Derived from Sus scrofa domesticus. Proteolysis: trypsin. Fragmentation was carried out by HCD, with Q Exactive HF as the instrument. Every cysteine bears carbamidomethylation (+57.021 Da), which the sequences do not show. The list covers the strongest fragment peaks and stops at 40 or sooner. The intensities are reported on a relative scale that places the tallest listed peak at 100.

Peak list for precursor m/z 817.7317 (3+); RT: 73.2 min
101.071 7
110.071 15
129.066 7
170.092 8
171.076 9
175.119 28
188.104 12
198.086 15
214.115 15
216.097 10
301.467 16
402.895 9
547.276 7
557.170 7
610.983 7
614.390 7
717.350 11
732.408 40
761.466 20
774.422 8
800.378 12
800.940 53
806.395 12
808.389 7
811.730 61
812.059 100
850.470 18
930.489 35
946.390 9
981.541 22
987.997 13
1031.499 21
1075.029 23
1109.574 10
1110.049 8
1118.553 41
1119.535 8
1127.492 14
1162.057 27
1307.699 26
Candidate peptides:
1. QSSSSDCVHRPTQGYFAVAVVR (99%)
Modified residues: only the fixed ones
Mass error: -1.1 ppm
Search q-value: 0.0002
Interpreted peaks:
101.071	a1
110.071	imm. H
175.119	y1
188.104	a2
198.086	b2-H2O
216.097	b2
614.390	y6
732.408	y13++
761.466	y7
800.940	y14++
811.730	parent-H2O+++
812.059	parent-NH3+++
850.470	y15++
930.489	y16++
946.390	b17-NH3++
981.541	y9
987.997	y17++
1031.499	y18++
1075.029	y19++
1110.049	y20-NH3++
1118.553	y20++
1162.057	y21++
1307.699	y12